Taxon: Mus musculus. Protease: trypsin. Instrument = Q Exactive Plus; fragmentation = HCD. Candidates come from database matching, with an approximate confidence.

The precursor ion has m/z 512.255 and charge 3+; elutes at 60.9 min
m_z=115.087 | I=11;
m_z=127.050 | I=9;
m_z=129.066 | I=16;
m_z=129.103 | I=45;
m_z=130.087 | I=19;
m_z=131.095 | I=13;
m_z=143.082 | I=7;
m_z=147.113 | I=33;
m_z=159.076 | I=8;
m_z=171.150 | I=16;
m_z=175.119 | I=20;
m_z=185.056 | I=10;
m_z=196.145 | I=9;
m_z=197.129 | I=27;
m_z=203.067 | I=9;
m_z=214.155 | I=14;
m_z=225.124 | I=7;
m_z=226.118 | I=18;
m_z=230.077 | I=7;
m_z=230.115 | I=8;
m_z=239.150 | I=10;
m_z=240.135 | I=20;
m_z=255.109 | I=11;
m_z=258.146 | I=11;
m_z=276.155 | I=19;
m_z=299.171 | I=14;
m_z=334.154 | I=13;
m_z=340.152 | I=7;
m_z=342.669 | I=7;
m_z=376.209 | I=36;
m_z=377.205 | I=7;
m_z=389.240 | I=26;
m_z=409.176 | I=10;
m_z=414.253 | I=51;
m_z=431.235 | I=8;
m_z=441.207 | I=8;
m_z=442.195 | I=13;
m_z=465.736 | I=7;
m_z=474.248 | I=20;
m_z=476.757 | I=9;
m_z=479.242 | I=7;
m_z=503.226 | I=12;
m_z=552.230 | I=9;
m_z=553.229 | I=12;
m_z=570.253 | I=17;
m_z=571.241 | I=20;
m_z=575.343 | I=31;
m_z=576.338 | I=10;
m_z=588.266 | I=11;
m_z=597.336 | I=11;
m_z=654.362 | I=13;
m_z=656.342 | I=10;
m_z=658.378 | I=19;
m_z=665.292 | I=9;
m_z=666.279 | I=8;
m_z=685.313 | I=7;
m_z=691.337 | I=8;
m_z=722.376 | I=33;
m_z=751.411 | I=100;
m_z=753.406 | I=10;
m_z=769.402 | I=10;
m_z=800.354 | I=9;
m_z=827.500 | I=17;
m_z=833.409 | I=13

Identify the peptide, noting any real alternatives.
QKSDEPQM(ox)SVLEK (0.99)

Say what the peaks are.
147.113 = y1, 276.155 = y2, 389.240 = y3, 575.343 = y5, 722.376 = y6, 474.248 = y8++, 230.115 = b4++, 588.266 = b5, 685.313 = b6, 129.103 = y1-H2O, 130.087 = y1-NH3, 258.146 = y2-H2O, 658.378 = y6-CH4SO, 833.409 = y7-NH3, 465.736 = y8-NH3++, 239.150 = b2-H2O, 240.135 = b2-NH3, 441.207 = b4-H2O, 442.195 = b4-NH3, 570.253 = b5-H2O, 571.241 = b5-NH3, 334.154 = b6-H2O++

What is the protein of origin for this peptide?
Germ cell nuclear acidic protein (Gcna, A0A1D9BZF0), residues 126 to 138.